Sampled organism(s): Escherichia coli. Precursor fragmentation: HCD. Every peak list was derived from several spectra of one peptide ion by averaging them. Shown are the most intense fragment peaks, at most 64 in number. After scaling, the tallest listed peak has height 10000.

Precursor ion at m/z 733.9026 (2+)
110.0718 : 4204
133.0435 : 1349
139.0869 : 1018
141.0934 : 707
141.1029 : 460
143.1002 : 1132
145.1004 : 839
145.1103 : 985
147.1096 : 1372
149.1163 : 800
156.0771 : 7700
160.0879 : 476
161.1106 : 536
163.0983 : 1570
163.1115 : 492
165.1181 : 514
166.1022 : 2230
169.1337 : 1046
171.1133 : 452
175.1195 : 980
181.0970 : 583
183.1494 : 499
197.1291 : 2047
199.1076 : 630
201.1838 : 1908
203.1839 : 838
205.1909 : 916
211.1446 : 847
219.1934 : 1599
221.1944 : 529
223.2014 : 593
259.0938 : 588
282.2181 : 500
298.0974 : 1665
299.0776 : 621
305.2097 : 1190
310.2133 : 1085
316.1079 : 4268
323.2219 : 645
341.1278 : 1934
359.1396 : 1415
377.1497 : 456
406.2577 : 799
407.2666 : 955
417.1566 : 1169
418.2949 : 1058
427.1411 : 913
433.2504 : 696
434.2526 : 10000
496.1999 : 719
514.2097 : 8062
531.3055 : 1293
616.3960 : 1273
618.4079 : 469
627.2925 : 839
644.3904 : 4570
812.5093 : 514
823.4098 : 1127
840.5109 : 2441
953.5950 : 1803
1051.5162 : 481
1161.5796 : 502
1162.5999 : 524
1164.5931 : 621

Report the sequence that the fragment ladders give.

Precursor m/z = 733.9026, charge = 2+, neutral mass = 1465.791 Da.

y series (read from the C-terminus; start 19.018, water plus a proton):
y1 156.0771: +137.0593 = H
y(n) 316.1079: +160.0308 = possibly C + G
y(n) 417.1566: +101.0487 = T
y(n) 514.2097: +97.0531 = P
y(n) 627.2925: +113.0828 = L/I
y(n) 823.4098: +196.1173 = possibly P + V
Gap between the last y ion and the whole peptide (MH+): 643.39 = a gap, not read here

For the b series, read from the N-terminus and start from a proton (1.007):
b1 434.2526: +433.2453 = E with the terminal +304.21
b2 531.3055: +97.0529 = P
b3 644.3904: +113.0849 = L/I
b5 840.5109: +196.1205 = possibly P + V
b6 953.5950: +113.0841 = L/I

Together the steps give [iTRAQ8plex]-EPL<gap 196.1205>LPT<gap 160.0308>H, with each open stretch written as its mass. L stands for leucine or isoleucine, which have the same mass.

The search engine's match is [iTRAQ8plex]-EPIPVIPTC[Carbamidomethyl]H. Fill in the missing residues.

196.1205 Da is PV, whose residues add up to 196.121.
160.0308 Da is C[Carbamidomethyl], whose residues add up to 160.031.
Peptide mass: 1465.791 Da (calculated).

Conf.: firm
Fragment assignments: 110.0718 = H immonium | 133.0435 = C(cam) immonium | 156.0771 = y1 | 169.1337 = PV-CO internal | 171.1133 = PT-CO internal | 181.0970 = PT-H2O internal | 183.1494 = PI-CO internal | 197.1291 = PV internal | 199.1076 = PT internal | 211.1446 = PI internal | 298.0974 = y2-H2O | 305.2097 = tag ion | 310.2133 = IPV internal | 316.1079 = y2 | 341.1278 = PTC[Carbamidomethyl]-H2O internal | 359.1396 = PTC[Carbamidomethyl] internal | 406.2577 = a1 | 407.2666 = PIPV internal | 417.1566 = y3 | 434.2526 = b1 | 496.1999 = y4-H2O | 514.2097 = y4 | 531.3055 = b2 | 616.3960 = a3 | 627.2925 = y5 | 644.3904 = b3 | 812.5093 = a5 | 823.4098 = y7 | 840.5109 = b5 | 953.5950 = b6